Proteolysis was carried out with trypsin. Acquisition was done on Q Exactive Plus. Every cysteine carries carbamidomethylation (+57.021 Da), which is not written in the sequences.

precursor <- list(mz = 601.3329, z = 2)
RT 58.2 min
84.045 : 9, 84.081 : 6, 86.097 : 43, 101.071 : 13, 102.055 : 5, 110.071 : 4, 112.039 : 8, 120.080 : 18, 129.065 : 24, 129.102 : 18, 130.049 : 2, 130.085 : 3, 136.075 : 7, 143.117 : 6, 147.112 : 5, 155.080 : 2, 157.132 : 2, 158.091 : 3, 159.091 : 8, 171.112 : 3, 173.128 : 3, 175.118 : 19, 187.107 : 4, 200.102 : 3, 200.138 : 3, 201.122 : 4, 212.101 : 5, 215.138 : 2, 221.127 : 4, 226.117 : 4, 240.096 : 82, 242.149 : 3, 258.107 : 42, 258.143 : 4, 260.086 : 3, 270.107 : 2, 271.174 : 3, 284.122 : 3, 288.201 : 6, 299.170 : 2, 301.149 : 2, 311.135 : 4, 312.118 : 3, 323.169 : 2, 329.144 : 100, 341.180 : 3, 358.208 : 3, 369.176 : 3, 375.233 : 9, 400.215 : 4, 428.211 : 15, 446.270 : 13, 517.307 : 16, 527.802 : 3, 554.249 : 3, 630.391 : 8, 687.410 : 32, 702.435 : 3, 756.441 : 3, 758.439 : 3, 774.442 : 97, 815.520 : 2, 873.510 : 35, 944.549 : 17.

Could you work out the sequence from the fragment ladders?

Precursor neutral mass is 1200.651 Da (m/z 601.3329, charge state 2+).

y series, C-terminal end first, starting from the mass of water plus a proton (19.018):
y1 175.118: +156.100 = R
y2 288.201: +113.083 = L/I
y3 375.233: +87.032 = S
y4 446.270: +71.037 = A
y5 517.307: +71.037 = A
y6 630.391: +113.084 = L/I
y7 687.410: +57.019 = G
y8 774.442: +87.032 = S
y9 873.510: +99.068 = V
y10 944.549: +71.039 = A
From the last y ion to the whole peptide (MH+): 257.11 = a gap consistent with A + W, or E + Q

b ladder as read from the N-terminus, with a proton (1.007) as the base:
b1 130.049: +129.042 = a gap consistent with E
b2 258.107: +128.058 = Q
b3 329.144: +71.037 = A
b4 428.211: +99.067 = V

Partial sequence: {129.042}QAVSGLAASLR. L is written for L/I.

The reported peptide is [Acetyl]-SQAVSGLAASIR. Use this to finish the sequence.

The gap of 129.042 is [Acetyl]-S, calculated 129.043.
Total: 1200.646 Da calculated, 1200.651 Da from the precursor.

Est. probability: 99%
Annotated peaks:
* 84.045 = imm. Q-NH3
* 86.097 = imm. L/I
* 101.071 = imm. Q
* 102.055 = a1
* 130.049 = b1
* 143.117 = int(AV-CO)
* 158.091 = y1-NH3
* 171.112 = int(AV)
* 173.128 = int(SI-CO)
* 175.118 = y1
* 187.107 = int(VS)
* 200.102 = int(QA)
* 201.122 = int(SI)
* 240.096 = b2-H2O
* 242.149 = int(GLA)
* 258.107 = b2
* 258.143 = int(AVS)
* 271.174 = y2-NH3
* 288.201 = y2
* 299.170 = int(QAV)
* 301.149 = a3
* 311.135 = b3-H2O
* 312.118 = b3-NH3
* 329.144 = b3
* 358.208 = y3-NH3
* 375.233 = y3
* 400.215 = a4
* 428.211 = b4
* 446.270 = y4
* 517.307 = y5
* 527.802 = y11-H2O(2+)
* 554.249 = b6-H2O
* 630.391 = y6
* 687.410 = y7
* 774.442 = y8
* 873.510 = y9
* 944.549 = y10